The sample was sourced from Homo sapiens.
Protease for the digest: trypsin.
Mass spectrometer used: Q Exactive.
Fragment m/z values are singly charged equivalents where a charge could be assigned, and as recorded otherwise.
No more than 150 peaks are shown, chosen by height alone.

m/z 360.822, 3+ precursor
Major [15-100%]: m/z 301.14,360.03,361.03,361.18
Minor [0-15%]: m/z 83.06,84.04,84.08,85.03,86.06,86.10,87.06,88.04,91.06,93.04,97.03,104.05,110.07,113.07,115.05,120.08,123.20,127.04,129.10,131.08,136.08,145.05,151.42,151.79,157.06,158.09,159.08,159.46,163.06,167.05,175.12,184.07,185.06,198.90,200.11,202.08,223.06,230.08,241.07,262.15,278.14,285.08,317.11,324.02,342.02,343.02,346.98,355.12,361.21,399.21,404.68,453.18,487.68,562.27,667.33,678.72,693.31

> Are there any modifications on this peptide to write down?
No, none.

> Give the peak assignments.
y(1) +R (175.12), y(2) +S (262.15), y(3) +H (399.21), y(3)++ (200.11), y(4) +Y (562.27), y(5) +M (693.31), y(6)++ +D (404.68), b(2) +AS (159.08), y(1)-NH3 (158.09), y(7)-NH3++ (453.18), a(2) (131.08), int SND (317.11), N immonium (87.06), D immonium (88.04), M immonium (104.05), H immonium (110.07), Y immonium (136.08)

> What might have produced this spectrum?
- ASNDMYHSR (99%)

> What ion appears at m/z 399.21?
Identity of m/z 399.21: y(3) - the last 3 residues (HSR), charge 1+.

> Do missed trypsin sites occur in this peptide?
The peptide contains none.

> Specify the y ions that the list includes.
y1, y2, y3, y4, y5 and y6.